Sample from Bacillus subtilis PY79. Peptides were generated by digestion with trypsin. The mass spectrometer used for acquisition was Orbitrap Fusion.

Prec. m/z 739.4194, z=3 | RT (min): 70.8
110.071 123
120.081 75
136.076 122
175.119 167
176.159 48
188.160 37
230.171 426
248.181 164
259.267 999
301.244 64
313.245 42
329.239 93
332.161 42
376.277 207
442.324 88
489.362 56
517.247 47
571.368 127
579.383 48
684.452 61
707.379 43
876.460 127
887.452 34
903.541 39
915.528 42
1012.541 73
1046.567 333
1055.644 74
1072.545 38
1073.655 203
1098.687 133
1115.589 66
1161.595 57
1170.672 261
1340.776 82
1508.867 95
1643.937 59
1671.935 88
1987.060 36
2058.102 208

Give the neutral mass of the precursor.
2215.236 Da, where the mass equals 3 times (m/z − 1.00728).

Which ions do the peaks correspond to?
175.119 y1; 876.460 y8; 1046.567 y10; 1161.595 y11; 329.239 b1; 442.324 b2; 571.368 b3; 684.452 b4; 1055.644 b7; 1170.672 b8; 1340.776 b10; 1508.867 b12; 1671.935 b13; 301.244 a1; 1643.937 a13; 332.161 internal PAY; 136.076 imm(Y); 230.171 cleaved tag

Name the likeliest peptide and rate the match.
[TMT6plex]-VLEISQRDGIPAYLAADR
Certainty: good

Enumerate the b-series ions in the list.
b1, b2, b3, b4, b7, b8, b10, b12 and b13.

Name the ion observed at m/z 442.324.
The ion observed at m/z 442.324 is b2. It represents the first 2 residues (VL), charge 1+.

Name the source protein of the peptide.
Leucine dehydrogenase (yqiT, P54531), residues 320 to 337.

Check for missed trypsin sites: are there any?
1, C-terminal to R7.